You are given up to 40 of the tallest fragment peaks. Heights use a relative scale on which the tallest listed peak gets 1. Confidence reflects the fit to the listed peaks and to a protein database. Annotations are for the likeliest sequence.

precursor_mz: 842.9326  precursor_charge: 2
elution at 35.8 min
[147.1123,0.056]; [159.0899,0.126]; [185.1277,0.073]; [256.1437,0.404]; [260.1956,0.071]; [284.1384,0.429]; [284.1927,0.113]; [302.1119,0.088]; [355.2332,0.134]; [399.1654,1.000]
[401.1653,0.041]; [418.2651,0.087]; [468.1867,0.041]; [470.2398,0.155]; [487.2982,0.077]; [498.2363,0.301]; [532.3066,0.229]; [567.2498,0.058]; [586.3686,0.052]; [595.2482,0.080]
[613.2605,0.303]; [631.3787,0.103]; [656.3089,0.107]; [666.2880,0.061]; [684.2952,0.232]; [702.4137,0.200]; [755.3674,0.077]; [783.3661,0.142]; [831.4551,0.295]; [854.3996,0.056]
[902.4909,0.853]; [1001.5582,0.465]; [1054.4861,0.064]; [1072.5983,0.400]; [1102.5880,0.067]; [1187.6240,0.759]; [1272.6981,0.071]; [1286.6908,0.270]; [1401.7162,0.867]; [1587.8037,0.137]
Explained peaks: y1 147.1123 | imm. W 159.0899 | int. AL 185.1277 | a2 256.1437 | y2 260.1956 | b2 284.1384 | int. WD 302.1119 | b3 399.1654 | int. DVDA 401.1653 | y4 418.2651 | a4 470.2398 | b4 498.2363 | y5 532.3066 | b5-H2O 595.2482 | b5 613.2605 | y6 631.3787 | b6-H2O 666.2880 | b6 684.2952 | y7 702.4137 | a7 755.3674 | b7 783.3661 | y8 831.4551 | b8 854.3996 | y9 902.4909 | y10 1001.5582 | b10 1054.4861 | y11 1072.5983 | y12 1187.6240 | y13 1286.6908 | y14 1401.7162 | y15 1587.8037
First choice: PWDVDAVAEAVNSALK, firm
Calculated monoisotopic mass: 1683.8468 Da
Precursor mass error: +2.3 ppm
Share of listed intensity explained: 92%
Measured neutral mass: 1683.851 Da

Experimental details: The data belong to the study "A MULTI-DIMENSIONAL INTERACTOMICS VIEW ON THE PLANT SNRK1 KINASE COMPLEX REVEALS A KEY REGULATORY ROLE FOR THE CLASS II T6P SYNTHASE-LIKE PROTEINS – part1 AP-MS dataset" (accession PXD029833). The biological material was derived from Arabidopsis thaliana. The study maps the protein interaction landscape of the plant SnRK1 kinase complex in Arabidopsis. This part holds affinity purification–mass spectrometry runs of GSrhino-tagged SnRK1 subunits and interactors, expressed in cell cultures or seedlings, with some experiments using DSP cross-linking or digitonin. Protein digestion was performed with trypsin.